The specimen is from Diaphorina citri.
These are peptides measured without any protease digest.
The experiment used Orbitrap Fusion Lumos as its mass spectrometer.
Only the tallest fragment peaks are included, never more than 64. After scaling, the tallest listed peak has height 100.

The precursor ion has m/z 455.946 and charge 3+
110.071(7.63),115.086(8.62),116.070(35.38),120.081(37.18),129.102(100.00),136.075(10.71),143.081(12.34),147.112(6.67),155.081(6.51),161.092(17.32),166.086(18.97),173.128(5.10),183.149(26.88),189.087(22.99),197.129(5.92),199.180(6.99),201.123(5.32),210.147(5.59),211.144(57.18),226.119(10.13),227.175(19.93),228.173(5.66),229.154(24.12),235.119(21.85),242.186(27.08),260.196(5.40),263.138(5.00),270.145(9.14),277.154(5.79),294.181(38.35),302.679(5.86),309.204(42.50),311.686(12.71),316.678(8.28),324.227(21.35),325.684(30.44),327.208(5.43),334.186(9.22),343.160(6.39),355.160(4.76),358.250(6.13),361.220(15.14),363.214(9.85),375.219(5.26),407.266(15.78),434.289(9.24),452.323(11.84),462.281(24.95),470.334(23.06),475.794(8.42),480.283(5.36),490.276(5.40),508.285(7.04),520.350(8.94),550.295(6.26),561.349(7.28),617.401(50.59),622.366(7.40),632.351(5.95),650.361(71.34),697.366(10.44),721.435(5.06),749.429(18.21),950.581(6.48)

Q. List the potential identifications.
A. STVKPHVPLIKF
Match probability: 99%
Could also be: nothing close

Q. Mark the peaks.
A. 166.086 is y1, 294.181 is y2, 407.266 is y3, 520.350 is y4, 617.401 is y5, 309.204 is y5++, 950.581 is y8, 475.794 is y8++, 189.087 is b2, 650.361 is b6, 325.684 is b6++, 749.429 is b7, 375.219 is b7++, 480.283 is b9++, 277.154 is y2-NH3, 270.145 is b3-H2O, 632.351 is b6-H2O, 316.678 is b6-H2O++, 161.092 is a2, 622.366 is a6, 721.435 is a7, 173.128 is internal-TV-CO, 183.149 is internal-PL-CO, 197.129 is internal-VP, 199.180 is internal-LI-CO, 201.123 is internal-TV, 211.144 is internal-PL, 227.175 is internal-LI, 235.119 is internal-PH, 242.186 is internal-IK, 324.227 is internal-PLI, 334.186 is internal-PHV, 363.214 is internal-KPH, 452.323 is internal-PLIK, 462.281 is internal-VKPH, 110.071 is H immonium, 120.081 is F immonium

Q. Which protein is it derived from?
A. Uncharacterized protein LOC113468189 (LOC113468189, A0A3Q0IWZ0), residues 11 to 22.

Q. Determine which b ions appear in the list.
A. b2, b6, b7 and b9.